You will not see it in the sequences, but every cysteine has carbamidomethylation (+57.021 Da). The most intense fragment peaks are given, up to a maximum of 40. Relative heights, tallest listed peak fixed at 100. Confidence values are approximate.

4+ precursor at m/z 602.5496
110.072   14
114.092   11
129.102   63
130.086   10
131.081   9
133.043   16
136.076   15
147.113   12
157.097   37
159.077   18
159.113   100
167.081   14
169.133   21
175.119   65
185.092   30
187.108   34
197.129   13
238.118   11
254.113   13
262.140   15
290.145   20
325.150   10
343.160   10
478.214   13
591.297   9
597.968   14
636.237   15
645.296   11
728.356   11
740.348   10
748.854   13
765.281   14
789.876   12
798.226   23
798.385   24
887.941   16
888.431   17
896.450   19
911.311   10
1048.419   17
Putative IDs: {"SVSPSASPVVCYQSNRDELRR": "90%"}
Elemental formula: C99H163N33O35S
Monoisotopic mass: 2406.1710 Da
Mass error: -0.7 ppm
Bond coverage: 5 of 20
Precursor neutral mass: 2406.169 Da
Residues the ladder does not order: S1-V2, S3-S7, P8-V9, C11-R20
Peak labels: imm(C(cam)) 133.043, imm(Y) 136.076, a2 159.113, y1 175.119, b2 187.108, SPSA internal 343.160, y14^3 597.968, y11-NH3^2 740.348, y11^2 748.854, y12-NH3^2 789.876, y12^2 798.385, y14-NH3^2 887.941, y14^2 896.450

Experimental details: The biological material was derived from Homo sapiens. The sample was digested using trypsin. MS/MS fragmentation: HCD.